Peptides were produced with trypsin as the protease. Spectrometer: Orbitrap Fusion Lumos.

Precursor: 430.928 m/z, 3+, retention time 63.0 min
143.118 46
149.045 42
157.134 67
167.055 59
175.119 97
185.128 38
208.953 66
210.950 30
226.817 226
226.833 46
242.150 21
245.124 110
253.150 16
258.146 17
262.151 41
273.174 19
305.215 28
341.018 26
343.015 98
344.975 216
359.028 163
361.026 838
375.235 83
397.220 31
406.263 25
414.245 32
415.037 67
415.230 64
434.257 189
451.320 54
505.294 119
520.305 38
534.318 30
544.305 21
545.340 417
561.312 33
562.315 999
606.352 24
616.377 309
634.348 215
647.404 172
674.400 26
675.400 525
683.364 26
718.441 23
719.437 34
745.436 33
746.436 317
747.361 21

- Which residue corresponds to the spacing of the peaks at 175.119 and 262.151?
  It works out to 87.032, which fits serine (S) (residue mass 87.032).

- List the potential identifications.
  [TMTpro]-EAGLALGLSR
P(correct): 0.99

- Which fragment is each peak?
  m/z 157.13: internal LA-CO
m/z 175.12: y1
m/z 185.13: internal LA
m/z 242.15: internal AGL
m/z 245.12: y2-NH3
m/z 258.15: internal GLS
m/z 262.15: y2
m/z 273.17: y5^2
m/z 305.22: cleaved tag
m/z 375.24: y3
m/z 406.26: a1
m/z 414.25: y4-H2O
m/z 415.23: y4-NH3
m/z 434.26: b1
m/z 505.29: b2
m/z 534.32: a3
m/z 544.31: b3-H2O
m/z 545.34: y5
m/z 562.32: b3
m/z 616.38: y6
m/z 647.40: a4
m/z 675.40: b4
m/z 718.44: a5
m/z 746.44: b5

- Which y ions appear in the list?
  y1, y2, y3, y5 and y6.

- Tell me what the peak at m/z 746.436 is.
  Peak at m/z 746.436, assigned b5: the first 5 residues (EAGLA), charge 1+.

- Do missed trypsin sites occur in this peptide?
  No, none.